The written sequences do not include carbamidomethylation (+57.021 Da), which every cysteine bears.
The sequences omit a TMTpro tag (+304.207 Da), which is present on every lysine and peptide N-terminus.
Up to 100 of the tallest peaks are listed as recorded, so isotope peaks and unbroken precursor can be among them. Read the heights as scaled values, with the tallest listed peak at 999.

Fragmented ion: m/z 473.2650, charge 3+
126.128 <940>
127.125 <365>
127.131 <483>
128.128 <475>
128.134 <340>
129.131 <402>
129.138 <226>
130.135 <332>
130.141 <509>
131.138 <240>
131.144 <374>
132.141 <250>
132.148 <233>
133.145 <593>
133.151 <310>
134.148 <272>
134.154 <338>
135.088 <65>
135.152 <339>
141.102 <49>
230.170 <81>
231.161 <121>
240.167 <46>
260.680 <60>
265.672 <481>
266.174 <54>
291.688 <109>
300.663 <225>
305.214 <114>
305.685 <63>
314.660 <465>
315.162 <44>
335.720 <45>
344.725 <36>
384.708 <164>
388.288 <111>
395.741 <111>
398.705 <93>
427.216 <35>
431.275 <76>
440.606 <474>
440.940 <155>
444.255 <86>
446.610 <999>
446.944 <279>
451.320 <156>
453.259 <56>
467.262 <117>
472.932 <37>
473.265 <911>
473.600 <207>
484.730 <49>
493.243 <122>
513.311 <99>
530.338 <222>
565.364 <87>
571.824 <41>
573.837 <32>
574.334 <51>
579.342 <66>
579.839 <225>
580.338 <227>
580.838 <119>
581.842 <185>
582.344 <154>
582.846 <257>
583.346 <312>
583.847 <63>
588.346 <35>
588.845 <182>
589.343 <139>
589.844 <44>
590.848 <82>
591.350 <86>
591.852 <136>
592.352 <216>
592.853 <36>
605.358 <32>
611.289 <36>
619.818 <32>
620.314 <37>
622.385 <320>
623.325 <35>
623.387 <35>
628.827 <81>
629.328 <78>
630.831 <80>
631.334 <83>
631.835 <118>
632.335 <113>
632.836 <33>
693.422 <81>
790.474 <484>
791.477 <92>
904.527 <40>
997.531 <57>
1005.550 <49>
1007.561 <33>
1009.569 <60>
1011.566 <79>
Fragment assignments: 126.128 (reporter), 473.265 (precursor+++), 133.145 (reporter), 130.141 (reporter), 790.474 (y5), 127.131 (reporter), 265.672 (b2-H3PO4++), 128.128 (reporter), 440.606 (precursor-H3PO4+++), 314.660 (b2++), 129.131 (reporter), 131.144 (reporter), 127.125 (reporter), 128.134 (reporter), 135.152 (reporter), 134.154 (reporter), 130.135 (reporter), 622.385 (y3), 133.151 (reporter), 134.148 (reporter), 132.141 (reporter), 131.138 (reporter), 132.148 (reporter), 129.138 (reporter), 530.338 (b2-H3PO4), 473.600 (precursor+++ iso1), 451.320 (y1), 440.940 (precursor-H3PO4+++ iso1), 231.161 (b1++), 467.262 (precursor-H2O+++), 305.214 (intact tag), 395.741 (y5++), 398.705 (b4++), 791.477 (y5 iso1), 565.364 (y2), 693.422 (y4), 266.174 (b2-H3PO4++ iso1), 315.162 (b2++ iso1), 611.289 (b2-NH3), 623.387 (y3 iso1), 427.216 (b5++), 605.358 (y3-NH3)
Sequence: RS[Phospho]PAGNK
Match probability: 99%
Modified residues: phosphorylation on S2 | Formula: C45[13C]14H103N14[15N]4O19P | Error: -0.3 ppm | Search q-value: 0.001 | Protein match: FERM, ARHGEF and pleckstrin domain-containing protein 1 (FARP1, Q9Y4F1) | Protein positions: 432-438

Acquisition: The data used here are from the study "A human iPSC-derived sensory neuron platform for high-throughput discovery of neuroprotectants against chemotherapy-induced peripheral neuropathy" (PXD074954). The biological source of the sample is Homo sapiens. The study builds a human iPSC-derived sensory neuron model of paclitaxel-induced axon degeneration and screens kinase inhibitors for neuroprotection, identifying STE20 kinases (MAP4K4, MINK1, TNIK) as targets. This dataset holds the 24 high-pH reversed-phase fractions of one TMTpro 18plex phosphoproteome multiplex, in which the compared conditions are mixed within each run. Recorded for this sample: run type: fraction series; extract: Fe-NTA phosphopeptide enrichment; fraction: 12. The protease here was trypsin. Measured on Orbitrap Ascend (HCD).